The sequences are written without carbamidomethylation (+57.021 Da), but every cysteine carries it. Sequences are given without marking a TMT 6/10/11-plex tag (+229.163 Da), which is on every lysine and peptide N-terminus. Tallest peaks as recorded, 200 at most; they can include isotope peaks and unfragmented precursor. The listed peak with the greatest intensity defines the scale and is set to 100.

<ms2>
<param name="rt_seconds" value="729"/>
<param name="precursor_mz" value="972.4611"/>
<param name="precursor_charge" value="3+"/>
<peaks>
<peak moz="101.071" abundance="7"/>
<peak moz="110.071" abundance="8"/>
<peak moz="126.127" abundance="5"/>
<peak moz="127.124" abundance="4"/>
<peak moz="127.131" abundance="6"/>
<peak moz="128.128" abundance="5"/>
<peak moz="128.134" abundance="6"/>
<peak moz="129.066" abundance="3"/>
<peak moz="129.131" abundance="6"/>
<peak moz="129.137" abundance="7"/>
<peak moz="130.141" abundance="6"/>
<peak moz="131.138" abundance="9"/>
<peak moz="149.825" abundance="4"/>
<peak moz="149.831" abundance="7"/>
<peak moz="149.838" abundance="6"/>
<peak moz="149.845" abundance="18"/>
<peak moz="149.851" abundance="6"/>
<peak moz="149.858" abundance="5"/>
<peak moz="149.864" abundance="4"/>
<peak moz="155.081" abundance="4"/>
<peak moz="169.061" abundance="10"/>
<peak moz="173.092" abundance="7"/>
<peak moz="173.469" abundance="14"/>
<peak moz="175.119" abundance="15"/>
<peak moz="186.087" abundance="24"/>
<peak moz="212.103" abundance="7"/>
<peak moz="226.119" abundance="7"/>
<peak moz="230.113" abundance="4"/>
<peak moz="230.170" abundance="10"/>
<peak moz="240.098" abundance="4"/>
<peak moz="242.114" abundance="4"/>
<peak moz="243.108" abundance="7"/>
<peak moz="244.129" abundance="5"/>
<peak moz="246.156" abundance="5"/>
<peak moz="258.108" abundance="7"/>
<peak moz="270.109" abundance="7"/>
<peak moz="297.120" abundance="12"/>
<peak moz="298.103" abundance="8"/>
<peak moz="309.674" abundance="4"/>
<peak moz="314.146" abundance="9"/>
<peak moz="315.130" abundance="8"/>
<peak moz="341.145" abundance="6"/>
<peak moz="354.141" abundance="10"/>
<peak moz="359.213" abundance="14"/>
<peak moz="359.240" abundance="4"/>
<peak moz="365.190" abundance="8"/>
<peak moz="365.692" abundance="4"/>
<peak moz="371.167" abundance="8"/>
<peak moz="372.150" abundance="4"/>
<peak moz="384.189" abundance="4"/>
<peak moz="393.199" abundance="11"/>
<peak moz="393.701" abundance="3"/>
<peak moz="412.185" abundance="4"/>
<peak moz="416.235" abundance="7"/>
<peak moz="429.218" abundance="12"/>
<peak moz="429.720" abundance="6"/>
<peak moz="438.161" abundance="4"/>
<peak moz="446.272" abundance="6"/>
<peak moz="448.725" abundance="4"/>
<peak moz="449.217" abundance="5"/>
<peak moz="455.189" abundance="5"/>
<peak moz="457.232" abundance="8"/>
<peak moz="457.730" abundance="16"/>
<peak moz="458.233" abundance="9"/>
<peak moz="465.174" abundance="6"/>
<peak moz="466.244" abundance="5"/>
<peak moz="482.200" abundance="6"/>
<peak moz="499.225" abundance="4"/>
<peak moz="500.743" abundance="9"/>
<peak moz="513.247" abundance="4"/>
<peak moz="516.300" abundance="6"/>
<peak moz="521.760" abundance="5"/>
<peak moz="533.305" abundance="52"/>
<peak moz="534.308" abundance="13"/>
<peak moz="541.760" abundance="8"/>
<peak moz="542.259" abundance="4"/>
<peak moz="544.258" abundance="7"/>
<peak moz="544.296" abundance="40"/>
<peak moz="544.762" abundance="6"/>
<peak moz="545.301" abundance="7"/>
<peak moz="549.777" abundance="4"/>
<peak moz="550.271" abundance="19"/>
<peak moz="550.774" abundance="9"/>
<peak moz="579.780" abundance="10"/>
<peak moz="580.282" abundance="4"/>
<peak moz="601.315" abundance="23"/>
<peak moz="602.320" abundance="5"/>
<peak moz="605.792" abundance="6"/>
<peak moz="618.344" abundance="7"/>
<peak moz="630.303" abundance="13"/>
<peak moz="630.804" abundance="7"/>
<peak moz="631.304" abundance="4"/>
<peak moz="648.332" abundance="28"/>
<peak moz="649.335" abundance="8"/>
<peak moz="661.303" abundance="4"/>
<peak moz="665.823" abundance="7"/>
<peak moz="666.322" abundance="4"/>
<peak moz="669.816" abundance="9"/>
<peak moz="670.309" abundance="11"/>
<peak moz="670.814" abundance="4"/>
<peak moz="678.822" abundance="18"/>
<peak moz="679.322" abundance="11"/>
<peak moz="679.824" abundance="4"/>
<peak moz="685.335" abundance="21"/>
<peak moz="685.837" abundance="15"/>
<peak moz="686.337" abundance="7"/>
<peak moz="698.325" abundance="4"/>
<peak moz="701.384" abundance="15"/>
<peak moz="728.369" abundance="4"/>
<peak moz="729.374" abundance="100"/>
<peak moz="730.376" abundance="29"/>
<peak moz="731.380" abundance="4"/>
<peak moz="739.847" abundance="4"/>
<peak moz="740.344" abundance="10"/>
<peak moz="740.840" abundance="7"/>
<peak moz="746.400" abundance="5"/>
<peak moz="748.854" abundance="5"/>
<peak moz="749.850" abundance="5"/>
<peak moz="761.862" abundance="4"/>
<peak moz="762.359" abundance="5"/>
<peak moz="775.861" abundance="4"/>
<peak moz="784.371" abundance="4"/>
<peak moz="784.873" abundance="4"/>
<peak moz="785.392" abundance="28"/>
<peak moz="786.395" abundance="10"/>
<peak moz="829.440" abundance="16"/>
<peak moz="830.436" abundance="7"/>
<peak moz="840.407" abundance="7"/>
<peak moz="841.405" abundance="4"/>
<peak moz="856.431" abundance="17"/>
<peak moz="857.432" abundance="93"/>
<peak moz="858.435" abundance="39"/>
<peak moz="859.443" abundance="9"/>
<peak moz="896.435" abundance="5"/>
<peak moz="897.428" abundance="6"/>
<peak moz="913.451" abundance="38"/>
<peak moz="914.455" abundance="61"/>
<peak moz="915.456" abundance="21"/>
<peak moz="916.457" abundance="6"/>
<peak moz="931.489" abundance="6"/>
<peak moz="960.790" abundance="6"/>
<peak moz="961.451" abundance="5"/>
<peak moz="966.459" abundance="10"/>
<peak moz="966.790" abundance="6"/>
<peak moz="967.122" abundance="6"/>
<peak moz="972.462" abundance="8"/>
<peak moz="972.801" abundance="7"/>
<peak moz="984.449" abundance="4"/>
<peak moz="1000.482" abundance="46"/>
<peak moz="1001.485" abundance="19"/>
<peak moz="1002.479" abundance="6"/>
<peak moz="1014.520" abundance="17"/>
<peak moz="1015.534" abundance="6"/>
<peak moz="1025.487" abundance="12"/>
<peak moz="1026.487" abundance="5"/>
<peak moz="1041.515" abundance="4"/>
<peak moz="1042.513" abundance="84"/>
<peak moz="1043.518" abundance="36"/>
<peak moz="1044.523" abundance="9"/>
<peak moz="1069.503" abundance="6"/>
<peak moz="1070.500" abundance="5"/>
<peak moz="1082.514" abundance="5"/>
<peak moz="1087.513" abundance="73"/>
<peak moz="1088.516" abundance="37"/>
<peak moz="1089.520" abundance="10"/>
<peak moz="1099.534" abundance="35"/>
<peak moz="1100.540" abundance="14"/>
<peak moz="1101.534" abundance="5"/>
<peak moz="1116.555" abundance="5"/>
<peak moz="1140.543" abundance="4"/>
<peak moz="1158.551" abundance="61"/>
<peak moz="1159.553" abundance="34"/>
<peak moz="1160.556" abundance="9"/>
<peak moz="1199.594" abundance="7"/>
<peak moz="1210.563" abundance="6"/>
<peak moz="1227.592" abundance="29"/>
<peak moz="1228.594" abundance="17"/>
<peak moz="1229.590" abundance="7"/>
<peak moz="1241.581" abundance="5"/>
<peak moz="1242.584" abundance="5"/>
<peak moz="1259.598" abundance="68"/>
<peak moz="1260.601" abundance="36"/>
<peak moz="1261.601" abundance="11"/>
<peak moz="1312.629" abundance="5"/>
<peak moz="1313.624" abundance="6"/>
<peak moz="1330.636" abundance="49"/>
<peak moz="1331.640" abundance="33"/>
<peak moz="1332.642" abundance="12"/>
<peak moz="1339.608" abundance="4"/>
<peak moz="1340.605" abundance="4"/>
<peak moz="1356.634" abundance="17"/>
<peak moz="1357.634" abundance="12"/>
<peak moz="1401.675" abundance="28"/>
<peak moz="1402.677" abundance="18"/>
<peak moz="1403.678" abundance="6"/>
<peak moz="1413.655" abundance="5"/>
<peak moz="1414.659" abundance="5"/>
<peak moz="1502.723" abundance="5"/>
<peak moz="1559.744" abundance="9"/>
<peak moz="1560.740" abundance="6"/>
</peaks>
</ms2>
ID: EGQGQQGQGQEGTAATASSGAHDSSLAR [99%]
Modified residues: only the fixed ones
Molecular formula: C112[13C]4H188N39[15N]O48
Monoisotopic mass: 2914.3604 Da
Explained intensity: 79%
Backbone bonds with an ion: 27 of 27
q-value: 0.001
Protein: Phosphatidylinositol 3-kinase VPS34 (CTHT_0013240, G0S1D8)
Location: 489-516
Taxon: Chaetomium thermophilum
Stretches of unproven order: none
Fragment matches: 101.071 [imm(Q)]; 110.071 [imm(H)]; 126.127 [reporter ion]; 127.124 [reporter ion]; 127.131 [reporter ion]; 128.128 [reporter ion]; 128.134 [reporter ion]; 129.066 [GA internal]; 129.131 [reporter ion]; 129.137 [reporter ion]; 130.141 [reporter ion]; 131.138 [reporter ion]; 155.081 [TA-H2O internal]; 173.092 [TA internal]; 175.119 [y(1)]; 186.087 [GQ internal]; 212.103 [GTA-H2O internal]; 226.119 [TAA-H2O internal]; 230.113 [GTA internal]; 230.170 [intact tag]; 240.098 [QE-H2O internal]; 243.108 [GQG internal]; 244.129 [TAA internal]; 246.156 [y(2)]; 258.108 [QE internal]; 297.120 [GQE-H2O internal]; 314.146 [QGQ internal]; 315.130 [GQE internal]; 359.213 [b(1)]; 359.240 [y(3)]; 371.167 [GQGQ internal]; 372.150 [GQEG internal]; 393.199 [y(7)^2+]; 393.701 [y(7)^2+ isotope]; 416.235 [b(2)]; 446.272 [y(4)]; 457.232 [y(9)^2+]; 500.743 [y(10)^2+]; 516.300 [a(3)]; 533.305 [y(5)]; 534.308 [y(5) isotope]; 544.258 [y(11)^2+]; 544.296 [b(3)]; 544.762 [y(11)^2+ isotope]; 545.301 [b(3) isotope]; 579.780 [y(12)^2+]; 580.282 [y(12)^2+ isotope]; 601.315 [b(4)]; 602.320 [b(4) isotope]; 630.303 [y(13)^2+]; 630.804 [y(13)^2+ isotope]; 631.304 [y(13)^2+ 2nd isotope]; 648.332 [y(6)]; 649.335 [y(6) isotope]; 665.823 [y(14)^2+]; 666.322 [y(14)^2+ isotope]; 729.374 [b(5)]; 730.376 [b(5) isotope]; 731.380 [b(5) 2nd isotope]; 785.392 [y(7)]; 786.395 [y(7) isotope]; 829.440 [a(6)]; 840.407 [b(6)-NH3]; 841.405 [b(6)-NH3 isotope]; 856.431 [y(8)]; 857.432 [b(6)]; 858.435 [b(6) isotope]; 859.443 [b(6) 2nd isotope]; 896.435 [b(7)-H2O]; 897.428 [b(7)-NH3]; 913.451 [y(9)]; 914.455 [b(7)]; 915.456 [b(7) isotope]; 916.457 [b(7) 2nd isotope]; 966.459 [parent-H2O^3+]; 966.790 [parent-H2O^3+ isotope]; 967.122 [parent-H2O^3+ 2nd isotope]; 972.462 [parent^3+]; 972.801 [parent^3+ isotope]; 1000.482 [y(10)]; 1001.485 [y(10) isotope]; 1014.520 [a(8)]; 1025.487 [b(8)-NH3]; 1026.487 [b(8)-NH3 isotope]; 1042.513 [b(8)]; 1043.518 [b(8) isotope]; 1044.523 [b(8) 2nd isotope]; 1069.503 [y(11)-H2O]; 1070.500 [y(11)-H2O isotope]; 1082.514 [b(9)-NH3]; 1087.513 [y(11)]; 1088.516 [y(11) isotope]; 1089.520 [y(11) 2nd isotope]; 1099.534 [b(9)]; 1100.540 [b(9) isotope]; 1101.534 [b(9) 2nd isotope]; 1140.543 [y(12)-H2O]; 1158.551 [y(12)]; 1159.553 [y(12) isotope]; 1160.556 [y(12) 2nd isotope]; 1199.594 [a(10)]; 1210.563 [b(10)-NH3]; 1227.592 [b(10)]; 1228.594 [b(10) isotope]; 1229.590 [b(10) 2nd isotope]; 1241.581 [y(13)-H2O]; 1242.584 [y(13)-H2O isotope]; 1259.598 [y(13)]; 1260.601 [y(13) isotope]; 1261.601 [y(13) 2nd isotope]; 1312.629 [y(14)-H2O]; 1313.624 [y(14)-H2O isotope]; 1330.636 [y(14)]; 1331.640 [y(14) isotope]; 1332.642 [y(14) 2nd isotope]; 1339.608 [b(11)-NH3]; 1340.605 [b(11)-NH3 isotope]; 1356.634 [b(11)]; 1357.634 [b(11) isotope]; 1401.675 [y(15)]; 1402.677 [y(15) isotope]; 1403.678 [y(15) 2nd isotope]; 1413.655 [b(12)]; 1414.659 [b(12) isotope]; 1502.723 [y(16)]; 1559.744 [y(17)]; 1560.740 [y(17) isotope]

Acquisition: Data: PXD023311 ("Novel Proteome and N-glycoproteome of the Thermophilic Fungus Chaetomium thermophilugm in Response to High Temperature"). Sample origin: Thermochaetoides thermophila. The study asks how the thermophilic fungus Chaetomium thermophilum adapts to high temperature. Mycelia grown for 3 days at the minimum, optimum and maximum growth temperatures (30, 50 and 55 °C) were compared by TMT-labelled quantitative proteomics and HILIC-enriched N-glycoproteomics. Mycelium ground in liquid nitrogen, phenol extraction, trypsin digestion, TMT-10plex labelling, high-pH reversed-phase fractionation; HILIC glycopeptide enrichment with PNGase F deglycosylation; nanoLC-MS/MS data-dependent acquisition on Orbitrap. Recorded for this sample: strain: CGMCC 3.17990; material: mycelium; medium: CCM medium; time: 3 days growth; temperature: 30, 50 and 55 °C mixed in one TMT set; fraction: 1. The protease used was trypsin. Mass spectrometer: Q Exactive Plus. Fragmentation method: HCD.